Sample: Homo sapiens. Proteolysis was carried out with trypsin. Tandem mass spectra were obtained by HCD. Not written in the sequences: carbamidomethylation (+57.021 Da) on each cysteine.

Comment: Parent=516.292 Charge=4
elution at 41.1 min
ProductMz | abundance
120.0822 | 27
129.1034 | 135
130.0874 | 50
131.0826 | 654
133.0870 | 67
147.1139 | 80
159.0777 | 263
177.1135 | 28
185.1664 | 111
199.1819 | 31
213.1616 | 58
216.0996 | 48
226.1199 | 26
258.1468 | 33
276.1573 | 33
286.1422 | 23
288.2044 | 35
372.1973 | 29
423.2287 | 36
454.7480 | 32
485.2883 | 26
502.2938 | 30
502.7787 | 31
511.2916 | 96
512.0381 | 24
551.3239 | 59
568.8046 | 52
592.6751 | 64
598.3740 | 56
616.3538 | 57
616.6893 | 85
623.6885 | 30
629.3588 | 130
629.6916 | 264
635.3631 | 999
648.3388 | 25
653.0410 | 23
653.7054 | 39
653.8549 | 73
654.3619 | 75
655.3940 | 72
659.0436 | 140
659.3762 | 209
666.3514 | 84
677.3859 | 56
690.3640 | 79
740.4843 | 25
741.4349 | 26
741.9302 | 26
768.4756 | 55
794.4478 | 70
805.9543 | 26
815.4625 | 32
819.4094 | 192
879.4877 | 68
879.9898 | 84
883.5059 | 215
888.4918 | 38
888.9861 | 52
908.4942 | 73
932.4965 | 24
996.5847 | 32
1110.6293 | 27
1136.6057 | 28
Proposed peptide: SAGASRIIGIDLNKDKFEK
Match probability: 99%
Modifications: none | Elemental formula: C90H152N26O29 | Theoretical neutral mass: 2061.1219 Da | Explained intensity: 65% | Bonds covered: 14 of 18
Peak identities: [(635.3631, "y(17)(3+)"), (131.0826, "a(2)"), (159.0777, "b(2)"), (659.3762, "y(18)(3+) iso1"), (659.0436, "y(18)(3+)"), (129.1034, "y(1)-18"), (511.2916, "y(8)(2+)"), (616.6893, "y(16)(3+) iso1"), (879.9898, "y(15)-17(2+)"), (666.3514, "y(5)"), (147.1139, "y(1)"), (654.3619, "y(11)(2+) iso1"), (908.4942, "y(7)"), (653.8549, "y(11)(2+)"), (794.4478, "y(6)"), (592.6751, "y(15)(3+)"), (551.3239, "y(4)"), (616.3538, "y(16)(3+)"), (568.8046, "y(9)(2+)"), (130.0874, "y(1)-17"), (216.0996, "b(3)"), (423.2287, "y(3)"), (276.1573, "y(2)"), (258.1468, "y(2)-18"), (454.7480, "y(7)(2+)"), (502.7787, "y(8)-17(2+)"), (1136.6057, "y(9)"), (120.0822, "imm. F"), (648.3388, "y(5)-18"), (512.0381, "parent-17(4+)"), (286.1422, "internal GID")]